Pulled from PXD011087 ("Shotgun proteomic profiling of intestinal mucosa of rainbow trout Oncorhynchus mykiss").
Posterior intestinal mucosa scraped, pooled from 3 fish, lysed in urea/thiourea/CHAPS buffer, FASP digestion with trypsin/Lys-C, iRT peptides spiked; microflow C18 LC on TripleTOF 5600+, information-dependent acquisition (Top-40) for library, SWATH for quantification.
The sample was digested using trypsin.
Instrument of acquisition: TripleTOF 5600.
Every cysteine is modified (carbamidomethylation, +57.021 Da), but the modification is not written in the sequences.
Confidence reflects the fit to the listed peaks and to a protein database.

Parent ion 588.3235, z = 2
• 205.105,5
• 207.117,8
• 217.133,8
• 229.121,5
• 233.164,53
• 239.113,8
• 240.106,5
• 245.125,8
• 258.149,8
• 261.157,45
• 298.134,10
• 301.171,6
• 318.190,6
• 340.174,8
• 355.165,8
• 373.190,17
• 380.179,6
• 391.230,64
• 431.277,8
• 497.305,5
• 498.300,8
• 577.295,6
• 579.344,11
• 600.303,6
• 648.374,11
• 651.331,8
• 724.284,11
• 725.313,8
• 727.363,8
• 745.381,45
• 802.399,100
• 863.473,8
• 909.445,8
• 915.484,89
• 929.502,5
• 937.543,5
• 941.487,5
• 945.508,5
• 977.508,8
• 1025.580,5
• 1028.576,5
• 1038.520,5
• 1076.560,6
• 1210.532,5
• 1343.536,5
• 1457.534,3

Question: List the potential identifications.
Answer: FLIGPAGEPFK
Confidence in the match: confident, 99%

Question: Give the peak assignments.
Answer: 802.399 [y8], 915.484 [y9], 391.230 [y3], 233.164 [a2], 745.381 [y7], 261.157 [b2], 373.190 [y7^2], 217.133 [int(PF-CO)], 245.125 [int(PF)], 727.363 [y7-H2O], 577.295 [y5], 1028.576 [y10]